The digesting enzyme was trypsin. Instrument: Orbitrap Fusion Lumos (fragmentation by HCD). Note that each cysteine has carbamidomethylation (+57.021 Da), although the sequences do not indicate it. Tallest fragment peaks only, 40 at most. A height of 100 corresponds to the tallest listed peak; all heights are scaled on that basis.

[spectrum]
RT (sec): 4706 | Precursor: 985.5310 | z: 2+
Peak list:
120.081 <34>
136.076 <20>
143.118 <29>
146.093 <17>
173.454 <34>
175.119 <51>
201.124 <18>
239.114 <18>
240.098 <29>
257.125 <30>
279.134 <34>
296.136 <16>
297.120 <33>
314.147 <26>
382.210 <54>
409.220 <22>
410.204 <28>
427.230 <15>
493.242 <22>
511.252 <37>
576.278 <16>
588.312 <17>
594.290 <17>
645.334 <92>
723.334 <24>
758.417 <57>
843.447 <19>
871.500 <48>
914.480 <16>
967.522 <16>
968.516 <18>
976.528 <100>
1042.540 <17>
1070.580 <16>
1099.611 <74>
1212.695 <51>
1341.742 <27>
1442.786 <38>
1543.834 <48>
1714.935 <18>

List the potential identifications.
  QQGITTELLDILGGQVER [0.99]

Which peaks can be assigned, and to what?
mz,ion
175.119,y1+
239.114,b2-H2O+
240.098,b2-NH3+
257.125,b2+
296.136,b3-H2O+
297.120,b3-NH3+
314.147,b3+
409.220,b4-H2O+
410.204,b4-NH3+
427.230,b4+
511.252,b5-NH3+
588.312,y5+
645.334,y6+
758.417,y7+
871.500,y8+
968.516,y9-H2O+
976.528,prec-H2O++
1099.611,y10+
1212.695,y11+
1341.742,y12+
1442.786,y13+
1543.834,y14+

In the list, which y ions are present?
y1, y5, y6, y7, y8, y10, y11, y12, y13 and y14.